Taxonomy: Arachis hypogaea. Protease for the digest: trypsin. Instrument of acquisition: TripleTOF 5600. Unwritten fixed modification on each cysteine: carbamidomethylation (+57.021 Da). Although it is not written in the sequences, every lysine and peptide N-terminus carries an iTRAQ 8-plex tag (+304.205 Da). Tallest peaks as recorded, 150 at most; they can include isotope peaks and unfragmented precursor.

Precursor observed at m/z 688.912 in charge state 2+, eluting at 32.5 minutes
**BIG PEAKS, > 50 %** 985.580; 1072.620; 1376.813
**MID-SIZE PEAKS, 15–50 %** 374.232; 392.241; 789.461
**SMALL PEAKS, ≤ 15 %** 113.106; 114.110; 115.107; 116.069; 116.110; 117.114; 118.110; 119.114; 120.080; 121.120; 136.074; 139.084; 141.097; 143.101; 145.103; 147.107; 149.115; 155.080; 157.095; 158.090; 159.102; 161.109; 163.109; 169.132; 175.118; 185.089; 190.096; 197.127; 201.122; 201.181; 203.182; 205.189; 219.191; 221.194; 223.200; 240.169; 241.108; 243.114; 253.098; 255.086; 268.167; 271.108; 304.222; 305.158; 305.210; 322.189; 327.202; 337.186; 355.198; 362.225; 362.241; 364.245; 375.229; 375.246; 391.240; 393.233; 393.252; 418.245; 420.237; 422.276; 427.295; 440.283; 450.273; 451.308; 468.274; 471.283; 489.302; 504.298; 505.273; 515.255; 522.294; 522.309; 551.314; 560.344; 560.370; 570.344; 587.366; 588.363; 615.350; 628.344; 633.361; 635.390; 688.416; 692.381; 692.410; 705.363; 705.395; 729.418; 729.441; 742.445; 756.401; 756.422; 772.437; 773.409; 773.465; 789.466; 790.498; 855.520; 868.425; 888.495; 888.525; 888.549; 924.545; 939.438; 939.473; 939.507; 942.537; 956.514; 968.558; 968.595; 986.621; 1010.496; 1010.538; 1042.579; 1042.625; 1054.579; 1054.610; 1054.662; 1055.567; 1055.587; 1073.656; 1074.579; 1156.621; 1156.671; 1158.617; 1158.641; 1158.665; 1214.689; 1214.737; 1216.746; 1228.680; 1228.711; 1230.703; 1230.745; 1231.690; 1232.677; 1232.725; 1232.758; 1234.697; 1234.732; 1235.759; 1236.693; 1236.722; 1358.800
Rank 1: SPVPGLSIFR [0.99]
Modifications: only the fixed ones
Theoretical neutral mass: 1375.8130 Da
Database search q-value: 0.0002
Order not shown by the fragments: none
Peak identities: 113.11 [reporter ion], 114.11 [reporter ion], 115.11 [reporter ion], 116.11 [reporter ion], 117.11 [reporter ion], 118.11 [reporter ion], 119.11 [reporter ion], 121.12 [reporter ion], 158.09 [y(1)-NH3], 175.12 [y(1)], 268.17 [int. PGL], 305.16 [y(2)-NH3], 305.21 [tag ion], 322.19 [y(2)], 355.20 [int. PGLS], 364.25 [a(1)], 392.24 [b(1)], 418.25 [y(3)-NH3], 471.28 [b(2)-H2O], 489.30 [b(2)], 504.30 [y(4)-H2O], 505.27 [y(4)-NH3], 522.31 [y(4)], 551.31 [int. PVPGLS], 560.37 [a(3)], 570.34 [b(3)-H2O], 588.36 [b(3)], 615.35 [int. PGLSIF], 635.39 [y(5)], 692.41 [y(6)], 742.45 [b(5)], 772.44 [y(7)-NH3], 789.46 [y(7)], 855.52 [b(6)], 888.53 [y(8)], 924.55 [b(7)-H2O], 942.54 [b(7)], 968.56 [y(9)-NH3], 985.58 [y(9)], 1376.81 [parent]
Probably mixed in: DGIDYAAVTVQLPGGER [z=3] - 515.26 [y(5)], 756.40 [y(7)], 939.47 [b(6)], 956.51 [y(9)], 1055.59 [y(10)]